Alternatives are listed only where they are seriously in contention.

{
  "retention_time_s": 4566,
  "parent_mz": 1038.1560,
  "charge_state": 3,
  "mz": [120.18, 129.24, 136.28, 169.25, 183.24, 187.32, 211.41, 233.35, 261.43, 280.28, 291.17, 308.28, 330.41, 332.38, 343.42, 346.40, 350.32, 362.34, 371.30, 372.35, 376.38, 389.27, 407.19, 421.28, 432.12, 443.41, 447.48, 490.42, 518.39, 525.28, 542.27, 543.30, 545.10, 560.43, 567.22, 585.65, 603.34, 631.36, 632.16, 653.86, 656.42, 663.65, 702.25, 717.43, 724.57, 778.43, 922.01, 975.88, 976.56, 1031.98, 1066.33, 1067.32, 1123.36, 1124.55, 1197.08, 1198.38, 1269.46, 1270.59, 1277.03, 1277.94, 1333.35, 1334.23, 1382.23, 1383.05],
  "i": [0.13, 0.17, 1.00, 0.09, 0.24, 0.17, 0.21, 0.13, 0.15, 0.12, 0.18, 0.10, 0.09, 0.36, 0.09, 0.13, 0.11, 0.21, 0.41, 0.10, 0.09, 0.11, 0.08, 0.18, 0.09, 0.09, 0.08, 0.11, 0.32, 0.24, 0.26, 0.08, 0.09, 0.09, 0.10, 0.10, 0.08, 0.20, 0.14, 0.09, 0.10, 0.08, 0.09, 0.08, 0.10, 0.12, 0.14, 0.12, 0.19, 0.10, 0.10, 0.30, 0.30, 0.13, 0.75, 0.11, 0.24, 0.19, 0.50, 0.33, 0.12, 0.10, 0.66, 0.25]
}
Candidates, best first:
* VSYPLC[Carbamidomethyl]FIFSSPVGC[Carbamidomethyl]KPEQ[Deamidated]QMMYAGSK, probability 0.40
* VSYPLC[Carbamidomethyl]FIFSSPVGC[Carbamidomethyl]KPEQQ[Deamidated]MMYAGSK, probability 0.35
* VSYPLC[Carbamidomethyl]FIFSSPVGC[Carbamidomethyl]KPEQQMMYAGSK selected as M+1, probability 0.05
Neutral mass: 3111.446 Da
Ions assigned (first sequence): [(136.28, "Y immonium"), (1197.08, "y21²⁺"), (1382.23, "y24²⁺"), (1277.03, "y22²⁺"), (1123.36, "y20²⁺"), (1067.32, "y19²⁺"), (542.27, "b5-H2O"), (525.28, "y5"), (362.34, "y4"), (1270.59, "y11"), (291.17, "y3"), (129.24, "y1-H2O"), (922.01, "b16²⁺ or y24³⁺"), (120.18, "F immonium"), (350.32, "b3"), (656.42, "y6"), (560.43, "b5"), (543.30, "b5-H2O iso1")]

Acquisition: Source species: Mus musculus. Digestion: trypsin. Precursors were fragmented using HCD; instrument: Orbitrap Fusion Lumos. Low-resolution MS/MS; allow 0.5 m/z on fragment masses.